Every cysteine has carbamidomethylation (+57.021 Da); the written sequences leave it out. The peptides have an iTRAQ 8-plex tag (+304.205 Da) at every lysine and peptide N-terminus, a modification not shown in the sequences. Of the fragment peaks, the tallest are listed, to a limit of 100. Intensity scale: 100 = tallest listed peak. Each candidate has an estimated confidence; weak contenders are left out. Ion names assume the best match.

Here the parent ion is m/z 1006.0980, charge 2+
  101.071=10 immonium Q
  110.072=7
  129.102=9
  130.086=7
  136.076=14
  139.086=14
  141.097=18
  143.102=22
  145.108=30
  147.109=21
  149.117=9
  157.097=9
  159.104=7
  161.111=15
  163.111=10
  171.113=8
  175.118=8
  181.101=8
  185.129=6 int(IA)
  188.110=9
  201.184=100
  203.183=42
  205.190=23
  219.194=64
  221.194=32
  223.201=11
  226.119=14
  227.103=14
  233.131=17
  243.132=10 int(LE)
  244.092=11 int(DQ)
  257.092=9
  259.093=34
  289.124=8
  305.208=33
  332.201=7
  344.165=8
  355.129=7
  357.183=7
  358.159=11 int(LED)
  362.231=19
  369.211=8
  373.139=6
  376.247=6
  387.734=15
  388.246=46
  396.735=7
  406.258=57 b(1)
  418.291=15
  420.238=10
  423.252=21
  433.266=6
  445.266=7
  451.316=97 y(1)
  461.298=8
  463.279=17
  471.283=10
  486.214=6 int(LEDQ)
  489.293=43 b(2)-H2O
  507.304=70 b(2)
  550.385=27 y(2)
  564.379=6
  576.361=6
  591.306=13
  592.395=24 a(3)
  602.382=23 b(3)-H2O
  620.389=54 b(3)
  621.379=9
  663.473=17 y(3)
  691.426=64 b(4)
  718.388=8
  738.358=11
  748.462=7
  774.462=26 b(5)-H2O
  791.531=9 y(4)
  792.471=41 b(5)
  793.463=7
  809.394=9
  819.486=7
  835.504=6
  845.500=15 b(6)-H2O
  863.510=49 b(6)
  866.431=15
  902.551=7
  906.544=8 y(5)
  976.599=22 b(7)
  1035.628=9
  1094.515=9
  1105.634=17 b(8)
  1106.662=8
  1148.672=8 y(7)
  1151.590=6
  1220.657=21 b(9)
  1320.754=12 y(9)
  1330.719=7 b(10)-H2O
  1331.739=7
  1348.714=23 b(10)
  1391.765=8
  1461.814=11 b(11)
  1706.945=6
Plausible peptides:
#1 TTIATALEDQLVK | firm
Modifications: only the fixed ones
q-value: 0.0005
From protein: Uncharacterized protein (PHATRDRAFT_19901, B7FXQ3)
Position in protein: 10-22
Protein's organism: Phaeodactylum tricornutum
Observed mass: 2010.181 Da
Order taken from the database: none

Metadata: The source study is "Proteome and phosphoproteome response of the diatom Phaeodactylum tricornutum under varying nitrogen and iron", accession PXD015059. The sample was taken from Phaeodactylum tricornutum. Experimental condition: material: cells. Digestion enzyme: trypsin. Instrument: LTQ Orbitrap Velos.